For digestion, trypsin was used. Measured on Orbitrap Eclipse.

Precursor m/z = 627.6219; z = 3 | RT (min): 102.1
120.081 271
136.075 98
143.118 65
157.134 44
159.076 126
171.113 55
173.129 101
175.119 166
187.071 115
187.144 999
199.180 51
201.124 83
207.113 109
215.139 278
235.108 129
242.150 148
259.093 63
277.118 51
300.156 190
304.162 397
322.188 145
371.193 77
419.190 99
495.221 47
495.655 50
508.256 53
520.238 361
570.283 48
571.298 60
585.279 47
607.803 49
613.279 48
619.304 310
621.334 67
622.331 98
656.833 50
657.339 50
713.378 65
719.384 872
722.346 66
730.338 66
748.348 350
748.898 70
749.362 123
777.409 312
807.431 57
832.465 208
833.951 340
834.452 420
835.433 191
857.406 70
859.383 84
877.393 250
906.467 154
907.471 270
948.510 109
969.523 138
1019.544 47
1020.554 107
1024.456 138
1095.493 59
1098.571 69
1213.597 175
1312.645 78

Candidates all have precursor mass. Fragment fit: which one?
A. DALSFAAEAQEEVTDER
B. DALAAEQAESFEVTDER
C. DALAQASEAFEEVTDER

Answer C: DALAQASEAFEEVTDER.

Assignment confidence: 0.99
Ions assigned:
- imm F, 120.08
- a2, 159.08
- y1, 175.12
- b2, 187.07
- b3, 300.16
- y2, 304.16
- b4, 371.19
- y3, 419.19
- y4, 520.24
- b6, 570.28
- y5, 619.30
- y6-H2O, 730.34
- y6, 748.35
- b9, 857.41
- y7-H2O, 859.38
- y7, 877.39
- y8, 1024.46
- y9, 1095.49
Another precursor seems to contribute: TLLGALVDEHLPGVQYR [z=3] - b2 215.14, y5 622.33, y6 719.38, y7 832.47, y8 969.52, y9 1098.57, y10 1213.60